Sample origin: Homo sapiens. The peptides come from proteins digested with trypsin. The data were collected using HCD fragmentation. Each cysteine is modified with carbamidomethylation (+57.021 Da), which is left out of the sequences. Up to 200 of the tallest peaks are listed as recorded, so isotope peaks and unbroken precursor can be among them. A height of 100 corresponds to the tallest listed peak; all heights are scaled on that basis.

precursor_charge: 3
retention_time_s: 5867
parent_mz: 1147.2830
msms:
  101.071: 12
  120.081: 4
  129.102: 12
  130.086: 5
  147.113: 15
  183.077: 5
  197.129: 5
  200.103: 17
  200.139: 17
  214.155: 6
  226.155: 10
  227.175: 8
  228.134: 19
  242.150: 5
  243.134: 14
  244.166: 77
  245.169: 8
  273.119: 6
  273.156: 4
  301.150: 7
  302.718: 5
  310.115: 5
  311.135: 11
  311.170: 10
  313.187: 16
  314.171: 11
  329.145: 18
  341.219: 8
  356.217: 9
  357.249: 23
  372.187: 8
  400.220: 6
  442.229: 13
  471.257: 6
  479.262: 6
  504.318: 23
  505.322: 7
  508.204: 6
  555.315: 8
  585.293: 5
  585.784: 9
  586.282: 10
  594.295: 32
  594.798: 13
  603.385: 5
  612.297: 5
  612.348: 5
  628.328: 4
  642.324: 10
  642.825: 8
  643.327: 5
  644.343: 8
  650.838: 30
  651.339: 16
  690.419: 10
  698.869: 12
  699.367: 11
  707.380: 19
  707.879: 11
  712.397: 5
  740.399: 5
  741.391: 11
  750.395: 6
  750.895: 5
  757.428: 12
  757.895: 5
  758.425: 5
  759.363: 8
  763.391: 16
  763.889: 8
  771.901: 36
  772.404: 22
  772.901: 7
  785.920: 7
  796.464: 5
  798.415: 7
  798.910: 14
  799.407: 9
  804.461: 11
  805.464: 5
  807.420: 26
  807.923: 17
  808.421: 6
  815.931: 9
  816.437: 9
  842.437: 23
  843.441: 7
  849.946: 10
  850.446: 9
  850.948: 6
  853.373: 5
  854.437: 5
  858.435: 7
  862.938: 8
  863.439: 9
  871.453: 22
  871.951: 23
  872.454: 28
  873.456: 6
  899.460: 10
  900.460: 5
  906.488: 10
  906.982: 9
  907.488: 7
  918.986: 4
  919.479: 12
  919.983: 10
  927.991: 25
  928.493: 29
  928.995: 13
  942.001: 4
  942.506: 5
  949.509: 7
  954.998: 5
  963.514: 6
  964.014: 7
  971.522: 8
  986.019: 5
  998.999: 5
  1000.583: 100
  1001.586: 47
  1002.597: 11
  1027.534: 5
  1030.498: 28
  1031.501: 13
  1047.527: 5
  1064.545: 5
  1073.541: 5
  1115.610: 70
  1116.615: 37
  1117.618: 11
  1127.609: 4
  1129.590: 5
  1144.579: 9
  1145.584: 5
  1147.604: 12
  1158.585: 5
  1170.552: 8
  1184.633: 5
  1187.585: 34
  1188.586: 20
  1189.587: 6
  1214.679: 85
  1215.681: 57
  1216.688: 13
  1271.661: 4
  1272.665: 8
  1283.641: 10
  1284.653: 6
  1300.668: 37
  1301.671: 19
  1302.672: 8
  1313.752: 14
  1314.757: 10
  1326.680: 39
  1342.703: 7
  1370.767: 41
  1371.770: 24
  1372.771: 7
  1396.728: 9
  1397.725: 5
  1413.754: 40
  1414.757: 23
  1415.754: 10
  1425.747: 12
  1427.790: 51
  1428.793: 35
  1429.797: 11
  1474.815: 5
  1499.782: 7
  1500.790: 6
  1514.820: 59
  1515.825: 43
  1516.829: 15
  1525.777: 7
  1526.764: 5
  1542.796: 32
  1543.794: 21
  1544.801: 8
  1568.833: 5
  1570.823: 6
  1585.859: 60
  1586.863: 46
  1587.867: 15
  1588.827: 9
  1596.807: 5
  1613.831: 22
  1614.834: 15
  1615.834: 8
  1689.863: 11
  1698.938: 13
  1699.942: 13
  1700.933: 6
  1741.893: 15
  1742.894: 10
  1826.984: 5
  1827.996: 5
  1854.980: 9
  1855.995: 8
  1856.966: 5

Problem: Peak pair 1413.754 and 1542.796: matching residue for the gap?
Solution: They sit 129.042 apart, and that matches glutamate (E) (residue mass 129.043).

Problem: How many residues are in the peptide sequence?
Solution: It has 32 residues.

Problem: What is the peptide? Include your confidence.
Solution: NLIDRETGMR(+0.98)LLEAQIASGGVVDPVNSVFLPK (confidence 99%)

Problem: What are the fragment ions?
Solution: 101.071: imm(Q); 120.081: imm(F); 129.102: y1-H2O; 130.086: y1-NH3; 147.113: y1; 197.129: int(PV); 200.103: int(AQ); 200.139: a2; 214.155: int(QI-CO); 226.155: y2-H2O; 227.175: int(LI); 228.134: b2; 242.150: int(QI); 243.134: int(LE); 244.166: y2; 245.169: y2 13C; 273.119: int(ASGG); 301.150: int(VNS); 311.135: int(EAQ-H2O); 311.170: int(PVN); 313.187: int(AQI); 314.171: int(LEA); 329.145: int(EAQ); 341.219: b3; 356.217: int(LLE); 357.249: y3; 400.220: int(QIAS); 442.229: int(LEAQ); 504.318: y4; 505.322: y4 13C; 585.293: b10-H2O^2+; 585.784: b10-NH3^2+; 586.282: b10-NH3^2+ 13C; 594.295: b10^2+; 594.798: b10^2+ 13C; 603.385: y5; 612.348: b5; 642.324: b11-NH3^2+; 642.825: b11-NH3^2+ 13C; 643.327: b11-NH3^2+ 13C2; 644.343: int(PVNSVF); 650.838: b11^2+; 651.339: b11^2+ 13C; 690.419: y6; 698.869: b12-NH3^2+; 699.367: b12-NH3^2+ 13C; 707.380: b12^2+; 707.879: b12^2+ 13C; 741.391: b6; 763.391: b13-NH3^2+; 763.889: b13-NH3^2+ 13C; 771.901: b13^2+; 772.404: b13^2+ 13C; 772.901: b13^2+ 13C2; 798.415: b14-H2O^2+; 798.910: b14-NH3^2+; 799.407: b14-NH3^2+ 13C; 804.461: y7; 805.464: y7 13C; 807.420: b14^2+; 807.923: b14^2+ 13C; 808.421: b14^2+ 13C2; 842.437: b7; 843.441: b7 13C; 862.938: b15-NH3^2+; 863.439: b15-NH3^2+ 13C; 871.453: b15^2+; 871.951: b15^2+ 13C; 872.454: b15^2+ 13C2; 899.460: b8; 900.460: b8 13C; 918.986: b16-H2O^2+; 919.479: b16-NH3^2+; 919.983: b16-NH3^2+ 13C; 927.991: b16^2+; 928.493: b16^2+ 13C; 928.995: b16^2+ 13C2; 954.998: b17-NH3^2+; 963.514: b17^2+; 964.014: b17^2+ 13C; 1000.583: y9; 1001.586: y9 13C; 1002.597: y9 13C2; 1030.498: b9; 1031.501: b9 13C; 1115.610: y10; 1116.615: y10 13C; 1117.618: y10 13C2; 1170.552: b10-NH3; 1187.585: b10; 1188.586: b10 13C; 1189.587: b10 13C2; 1214.679: y11; 1215.681: y11 13C; 1216.688: y11 13C2; 1283.641: b11-NH3; 1284.653: b11-NH3 13C; 1300.668: b11; 1301.671: b11 13C; 1302.672: b11 13C2; 1313.752: y12; 1314.757: y12 13C; 1370.767: y13; 1371.770: y13 13C; 1372.771: y13 13C2; 1396.728: b12-NH3; 1397.725: b12-NH3 13C; 1413.754: b12; 1414.757: b12 13C; 1415.754: b12 13C2; 1427.790: y14; 1428.793: y14 13C; 1429.797: y14 13C2; 1514.820: y15; 1515.825: y15 13C; 1516.829: y15 13C2; 1525.777: b13-NH3; 1542.796: b13; 1543.794: b13 13C; 1544.801: b13 13C2; 1568.833: y16-NH3; 1585.859: y16; 1586.863: y16 13C; 1587.867: y16 13C2; 1596.807: b14-NH3; 1613.831: b14; 1614.834: b14 13C; 1615.834: b14 13C2; 1698.938: y17; 1699.942: y17 13C; 1700.933: y17 13C2; 1741.893: b15; 1742.894: b15 13C; 1826.984: a16; 1827.996: a16 13C; 1854.980: b16; 1855.995: b16 13C

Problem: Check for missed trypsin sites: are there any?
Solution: Missed sites: 1, after R5.

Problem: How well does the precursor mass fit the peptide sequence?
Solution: The error is +2.6 ppm, given a calculated m/z of 1147.2800.

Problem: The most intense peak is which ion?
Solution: You are looking at y9 at m/z 1000.583, which corresponds to the last 9 residues (PVNSVFLPK), charge 1+.